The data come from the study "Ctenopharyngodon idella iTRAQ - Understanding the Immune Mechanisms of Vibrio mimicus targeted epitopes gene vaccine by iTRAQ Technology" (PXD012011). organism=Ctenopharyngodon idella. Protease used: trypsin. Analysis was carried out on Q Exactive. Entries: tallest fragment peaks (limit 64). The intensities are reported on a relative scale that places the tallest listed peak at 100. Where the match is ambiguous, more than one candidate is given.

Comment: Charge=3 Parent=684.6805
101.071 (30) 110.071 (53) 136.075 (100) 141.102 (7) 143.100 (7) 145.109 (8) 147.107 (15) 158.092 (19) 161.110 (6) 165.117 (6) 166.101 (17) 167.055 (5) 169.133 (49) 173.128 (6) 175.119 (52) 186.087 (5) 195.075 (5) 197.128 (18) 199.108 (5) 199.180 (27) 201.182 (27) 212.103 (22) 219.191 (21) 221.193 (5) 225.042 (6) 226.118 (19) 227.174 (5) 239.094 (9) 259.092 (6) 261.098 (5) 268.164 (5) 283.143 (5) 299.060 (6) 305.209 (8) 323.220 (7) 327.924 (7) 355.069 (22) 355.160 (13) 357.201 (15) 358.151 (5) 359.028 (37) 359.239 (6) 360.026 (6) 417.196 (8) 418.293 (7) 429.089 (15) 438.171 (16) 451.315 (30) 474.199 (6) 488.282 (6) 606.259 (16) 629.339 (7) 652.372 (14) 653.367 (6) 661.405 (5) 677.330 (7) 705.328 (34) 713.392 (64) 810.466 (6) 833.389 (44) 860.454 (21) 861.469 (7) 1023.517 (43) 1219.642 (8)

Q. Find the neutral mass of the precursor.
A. 2051.020 Da; that is (m/z − 1.00728) times 3.

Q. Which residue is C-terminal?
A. Arginine [R].

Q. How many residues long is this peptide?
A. Length: 18 residues.

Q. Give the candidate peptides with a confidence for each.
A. NADHPAVQPVYFPQELAR
Chance of being right: 99%

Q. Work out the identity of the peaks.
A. 136.08: imm Y, 713.39: y6, 110.07: imm H, 175.12: y1, 169.13: internal-PV-CO, 833.39: b8, 1023.52: y8, 705.33: b7, 101.07: imm Q, 860.45: y7, 158.09: a2, 226.12: internal-QP, 197.13: internal-PV, 438.17: b4, 606.26: b6, 357.20: y6++, 355.16: internal-PQE, 1219.64: y10, 417.20: b8++, 677.33: a7, 488.28: y4, 359.24: y3, 268.16: internal-PAV, 186.09: b2

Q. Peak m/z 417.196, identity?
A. m/z 417.196 = b8++; the first 8 residues (NADHPAVQ), charge 2+.

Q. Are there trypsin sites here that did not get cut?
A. None were missed.